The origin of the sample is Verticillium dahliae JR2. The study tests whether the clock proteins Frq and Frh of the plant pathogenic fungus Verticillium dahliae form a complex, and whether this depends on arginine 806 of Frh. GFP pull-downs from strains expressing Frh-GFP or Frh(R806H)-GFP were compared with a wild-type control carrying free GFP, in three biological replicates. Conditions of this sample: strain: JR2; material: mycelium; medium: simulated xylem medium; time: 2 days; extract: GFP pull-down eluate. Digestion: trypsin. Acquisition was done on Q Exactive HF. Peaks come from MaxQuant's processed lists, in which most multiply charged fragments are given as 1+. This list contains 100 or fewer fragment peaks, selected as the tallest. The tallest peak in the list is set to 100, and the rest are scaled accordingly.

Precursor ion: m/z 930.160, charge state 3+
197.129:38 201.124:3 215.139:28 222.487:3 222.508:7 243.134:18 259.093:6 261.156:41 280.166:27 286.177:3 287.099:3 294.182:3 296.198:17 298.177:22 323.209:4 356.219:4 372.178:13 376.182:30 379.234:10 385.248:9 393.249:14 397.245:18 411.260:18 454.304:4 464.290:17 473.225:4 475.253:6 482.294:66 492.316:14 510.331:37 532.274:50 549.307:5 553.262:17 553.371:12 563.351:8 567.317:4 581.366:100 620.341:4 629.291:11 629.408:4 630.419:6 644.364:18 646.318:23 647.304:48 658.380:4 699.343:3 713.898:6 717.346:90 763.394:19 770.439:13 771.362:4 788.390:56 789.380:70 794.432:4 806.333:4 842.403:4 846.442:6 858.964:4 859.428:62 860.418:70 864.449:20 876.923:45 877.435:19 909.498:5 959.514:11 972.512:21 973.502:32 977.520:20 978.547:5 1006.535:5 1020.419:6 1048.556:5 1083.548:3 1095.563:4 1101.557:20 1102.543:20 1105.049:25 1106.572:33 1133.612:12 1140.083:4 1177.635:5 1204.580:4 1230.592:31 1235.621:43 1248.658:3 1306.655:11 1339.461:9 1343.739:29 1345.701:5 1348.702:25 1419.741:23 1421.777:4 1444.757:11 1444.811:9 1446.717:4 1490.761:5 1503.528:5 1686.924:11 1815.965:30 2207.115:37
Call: VPVTLAPPKDDPITLEELAAANGVDGGK isolated at M+1
Posterior probability: 80%
Lower-ranked matches: something else (confidence 20%)
Precursor neutral mass: 2787.458 Da (M+1 peak)
Assignments: 197.129 -> b2; 201.124 -> int(VT); 215.139 -> int(TL); 243.134 -> int(LE); 259.093 -> int(EE); 261.156 -> y3; 280.166 -> int(PVT-H2O); 286.177 -> int(TLA); 296.198 -> b3; 298.177 -> int(PVT); 323.209 -> int(PPK); 372.178 -> int(LEE); 376.182 -> y4; 379.234 -> b4-H2O; 385.248 -> int(VTLA); 397.245 -> b4; 411.260 -> int(PVTL); 473.225 -> int(TLEE); 475.253 -> y5; 482.294 -> int(PVTLA); 492.316 -> b5-H2O; 510.331 -> b5; 532.274 -> y6; 553.262 -> int(PPKDD); 553.371 -> a6; 563.351 -> b6-H2O; 567.317 -> b11(2+); 581.366 -> b6; 629.291 -> y7-NH3; 646.318 -> y7; 699.343 -> y8-H2O; 713.898 -> b14-H2O(2+); 717.346 -> y8; 770.439 -> b15-H2O(2+); 771.362 -> y9-NH3; 788.390 -> y9; 842.403 -> y10-NH3; 859.428 -> y10; 876.923 -> y18-NH3(2+); 972.512 -> y11; 1083.548 -> y12-H2O; 1095.563 -> y22-NH3(2+); 1101.557 -> y12; 1133.612 -> b11; 1230.592 -> y13; 1343.739 -> b13; 1444.811 -> b14; 1686.924 -> b16; 1815.965 -> b17; 2207.115 -> y22